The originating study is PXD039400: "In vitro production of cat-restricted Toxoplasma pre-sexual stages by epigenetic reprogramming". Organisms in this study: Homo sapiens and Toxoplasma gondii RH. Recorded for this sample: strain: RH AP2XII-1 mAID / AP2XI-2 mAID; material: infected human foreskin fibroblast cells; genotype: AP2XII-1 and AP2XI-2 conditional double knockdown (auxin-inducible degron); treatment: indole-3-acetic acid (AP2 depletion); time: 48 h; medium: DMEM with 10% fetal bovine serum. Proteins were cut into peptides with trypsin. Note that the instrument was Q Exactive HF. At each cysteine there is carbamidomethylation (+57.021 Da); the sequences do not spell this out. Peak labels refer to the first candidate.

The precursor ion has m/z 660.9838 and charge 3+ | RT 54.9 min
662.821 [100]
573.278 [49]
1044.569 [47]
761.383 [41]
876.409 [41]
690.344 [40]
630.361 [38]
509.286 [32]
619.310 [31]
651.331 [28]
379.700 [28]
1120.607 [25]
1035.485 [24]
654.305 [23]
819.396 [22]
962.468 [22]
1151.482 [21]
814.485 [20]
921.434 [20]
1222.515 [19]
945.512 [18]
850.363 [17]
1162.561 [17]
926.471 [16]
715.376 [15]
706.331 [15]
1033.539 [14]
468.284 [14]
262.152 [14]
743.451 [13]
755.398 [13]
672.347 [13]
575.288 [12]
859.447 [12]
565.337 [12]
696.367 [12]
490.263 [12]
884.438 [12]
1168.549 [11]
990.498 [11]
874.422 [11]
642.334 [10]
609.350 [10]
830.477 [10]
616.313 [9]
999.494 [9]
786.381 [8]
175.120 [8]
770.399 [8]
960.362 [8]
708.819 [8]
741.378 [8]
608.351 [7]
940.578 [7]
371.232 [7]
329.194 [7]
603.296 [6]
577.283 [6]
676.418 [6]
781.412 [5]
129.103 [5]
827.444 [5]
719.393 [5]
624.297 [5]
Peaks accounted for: y1 = 175.120; y2 = 262.152; b3 = 371.232; b4 = 468.284; y4 = 490.263; b5 = 565.337; internal-PPPPAD = 575.288; y5 = 619.310; y6 = 690.344; y13++ = 708.819; y7 = 761.383; b8 = 830.477; y8 = 876.409; b9 = 945.512; y10 = 1151.482; y11 = 1222.515
Best hit: KIEPPPPADCDAAEIDSR
Confidence in the match: 99%
Modifications: only the fixed ones
Molecular formula: C83H133N23O31S
Calculated monoisotopic mass: 1979.9259 Da
Error: +1.9 ppm
Bond coverage: 13 of 17
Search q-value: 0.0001
Protein match: Lengsin (BN1205_020740, B6KDM7)
Protein's organism: Toxoplasma gondii
Residues whose order the peaks leave open: K1-E3, I15-D16